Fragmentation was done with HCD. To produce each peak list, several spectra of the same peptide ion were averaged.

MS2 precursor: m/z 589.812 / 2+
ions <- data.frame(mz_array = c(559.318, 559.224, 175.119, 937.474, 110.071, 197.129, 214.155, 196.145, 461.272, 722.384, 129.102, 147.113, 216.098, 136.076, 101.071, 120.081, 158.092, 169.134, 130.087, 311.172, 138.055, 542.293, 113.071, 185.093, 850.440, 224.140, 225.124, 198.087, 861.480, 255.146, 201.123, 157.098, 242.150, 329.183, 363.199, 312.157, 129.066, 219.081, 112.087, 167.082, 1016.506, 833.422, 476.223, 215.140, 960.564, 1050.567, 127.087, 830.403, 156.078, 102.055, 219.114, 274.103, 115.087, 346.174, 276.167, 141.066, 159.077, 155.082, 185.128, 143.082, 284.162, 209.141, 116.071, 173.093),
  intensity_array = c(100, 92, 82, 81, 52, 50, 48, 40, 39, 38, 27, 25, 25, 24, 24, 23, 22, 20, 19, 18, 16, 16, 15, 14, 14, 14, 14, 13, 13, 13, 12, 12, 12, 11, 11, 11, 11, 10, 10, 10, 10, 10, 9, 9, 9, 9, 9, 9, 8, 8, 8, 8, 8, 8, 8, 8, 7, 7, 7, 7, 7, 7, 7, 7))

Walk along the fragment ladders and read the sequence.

Since the precursor at m/z 589.812 has charge 2+, its neutral mass is 1177.609 Da.

y ladder from the C-terminus, baseline water + proton = 19.018:
y1 175.119: +156.101 = R
y2 276.167: +101.048 = T
y3 363.199: +87.032 = S
y5 559.318: +196.119 = possibly P + V (order not shown)
y6 722.384: +163.066 = Y
y7 850.440: +128.056 = Q
y8 937.474: +87.034 = S
y9 1050.567: +113.093 = L/I
Subtracting the last y ion from MH+: 128.05 = Q

b series, reading in from the N-terminus, initial value a proton (1.007):
b2 242.150: +241.143 = possibly L/I + Q (order not shown)
b3 329.183: +87.033 = S

Result: QLSQY<196.119>STR, incomplete where a mass is shown. Each L may be isoleucine.

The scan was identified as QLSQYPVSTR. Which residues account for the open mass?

- PV: calculated 196.121, observed 196.119
Its calculated mass is 1177.609 Da, and the precursor gives 1177.609.

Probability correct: 0.99
Ions assigned: 101.07 a1, 112.09 R-NH3 immonium, 136.08 Y immonium, 158.09 y1-NH3, 169.13 PV-CO internal, 175.12 y1, 197.13 PV internal, 198.09 SQ-H2O internal, 201.12 LS internal, 214.16 a2, 216.10 SQ internal, 224.14 b2-H2O, 225.12 b2-NH3, 242.15 b2, 276.17 y2, 284.16 PVS internal, 311.17 b3-H2O, 312.16 b3-NH3, 329.18 b3, 346.17 y3-NH3, 363.20 y3, 542.29 y5-NH3, 559.32 y5, 722.38 y6, 833.42 y7-NH3, 850.44 y7, 937.47 y8, 1050.57 y9